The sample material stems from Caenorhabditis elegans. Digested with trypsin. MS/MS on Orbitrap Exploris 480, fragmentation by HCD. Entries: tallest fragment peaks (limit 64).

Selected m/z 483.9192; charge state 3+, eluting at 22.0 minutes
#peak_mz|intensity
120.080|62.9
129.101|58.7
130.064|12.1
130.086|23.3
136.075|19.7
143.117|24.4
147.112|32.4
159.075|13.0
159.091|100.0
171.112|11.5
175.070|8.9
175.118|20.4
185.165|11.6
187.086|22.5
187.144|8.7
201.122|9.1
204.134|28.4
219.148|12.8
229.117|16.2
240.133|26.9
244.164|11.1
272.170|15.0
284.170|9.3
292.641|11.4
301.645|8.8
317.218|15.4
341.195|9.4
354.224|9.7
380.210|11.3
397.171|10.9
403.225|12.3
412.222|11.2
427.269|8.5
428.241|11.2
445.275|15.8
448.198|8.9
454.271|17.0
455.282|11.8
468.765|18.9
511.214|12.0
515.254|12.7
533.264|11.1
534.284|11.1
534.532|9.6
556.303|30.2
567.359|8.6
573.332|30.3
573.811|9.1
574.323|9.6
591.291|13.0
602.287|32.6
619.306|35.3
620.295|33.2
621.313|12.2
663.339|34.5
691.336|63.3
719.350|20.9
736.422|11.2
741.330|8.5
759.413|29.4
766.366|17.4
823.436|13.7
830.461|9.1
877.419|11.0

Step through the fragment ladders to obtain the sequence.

The precursor m/z of 483.9192 at charge 3+ translates to a neutral mass of 1448.736 Da.

y ions, from the C-terminus, starting at water plus a proton (19.018):
y1 147.112: +128.094 = K
y2 204.134: +57.022 = G
y3 317.218: +113.084 = L/I
y4 445.275: +128.057 = Q
y5 573.332: +128.057 = Q
y6 759.413: +186.081 = W
y7 830.461: +71.048 = A
Final y -> MH+: 619.28 = a gap (residues unknown)

b ladder (N-terminus first), start = proton (1.007):
b 533.264: +532.257 = a gap (residues unknown)
b 620.295: +87.031 = S
b 691.336: +71.041 = A
b 877.419: +186.083 = W

Partial sequence: (532.257 Da)SAWQQLGK. Read L as L or I.

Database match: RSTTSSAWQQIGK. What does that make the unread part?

532.257 = RSTTS (calculated 532.261)
Total: 1448.737 Da calculated, 1448.736 Da from the precursor.

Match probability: 0.99
Peak annotations:
129.101  y1-H2O
130.086  y1-NH3
143.117  int. IG-CO
147.112  y1
159.075  int. SA
159.091  W immonium
171.112  int. IG
175.070  int. SS
204.134  y2
301.645  b6-H2O(2+)
317.218  y3
380.210  y6(2+)
427.269  y4-H2O
445.275  y4
515.254  b5-H2O
533.264  b5
556.303  y5-NH3
573.332  y5
602.287  b6-H2O
620.295  b6
663.339  a7
691.336  b7
759.413  y6
830.461  y7
877.419  b8